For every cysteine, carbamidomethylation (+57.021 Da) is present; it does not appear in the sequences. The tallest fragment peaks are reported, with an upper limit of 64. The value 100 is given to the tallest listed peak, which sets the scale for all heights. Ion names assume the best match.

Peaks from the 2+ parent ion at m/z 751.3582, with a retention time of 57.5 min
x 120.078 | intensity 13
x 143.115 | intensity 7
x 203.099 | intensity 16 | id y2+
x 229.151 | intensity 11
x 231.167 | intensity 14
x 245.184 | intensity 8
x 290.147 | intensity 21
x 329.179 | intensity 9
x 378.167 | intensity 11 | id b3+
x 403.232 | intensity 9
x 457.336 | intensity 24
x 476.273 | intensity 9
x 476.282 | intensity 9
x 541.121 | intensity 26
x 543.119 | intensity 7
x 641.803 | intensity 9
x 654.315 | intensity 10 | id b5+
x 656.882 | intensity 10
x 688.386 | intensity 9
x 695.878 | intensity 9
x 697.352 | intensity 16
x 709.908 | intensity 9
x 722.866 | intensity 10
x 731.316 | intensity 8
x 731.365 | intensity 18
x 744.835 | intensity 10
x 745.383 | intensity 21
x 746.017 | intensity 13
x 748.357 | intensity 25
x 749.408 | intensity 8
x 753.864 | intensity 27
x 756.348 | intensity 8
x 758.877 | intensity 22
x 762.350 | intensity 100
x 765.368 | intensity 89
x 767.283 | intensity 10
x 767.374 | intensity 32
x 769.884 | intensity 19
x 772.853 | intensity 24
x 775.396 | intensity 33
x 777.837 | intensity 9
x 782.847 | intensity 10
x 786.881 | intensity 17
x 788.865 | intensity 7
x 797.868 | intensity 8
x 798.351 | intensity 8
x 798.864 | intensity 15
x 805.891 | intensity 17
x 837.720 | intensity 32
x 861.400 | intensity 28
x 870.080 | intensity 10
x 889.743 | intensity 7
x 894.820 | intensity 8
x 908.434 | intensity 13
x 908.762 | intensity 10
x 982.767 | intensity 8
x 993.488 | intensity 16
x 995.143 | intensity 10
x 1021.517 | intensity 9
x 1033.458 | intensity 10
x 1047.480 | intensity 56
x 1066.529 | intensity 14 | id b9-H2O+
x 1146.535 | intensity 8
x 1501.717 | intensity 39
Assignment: YDVIYTESITNPS
P(correct): 40%
Measured neutral mass: 1500.702 Da

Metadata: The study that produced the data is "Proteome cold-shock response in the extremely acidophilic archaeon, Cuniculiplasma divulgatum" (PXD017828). Sample species: Cuniculiplasma divulgatum. Sample conditions: strain: S5 (JCM 30642T); material: cells; medium: modified DSMZ medium 88. The digestion used trypsin.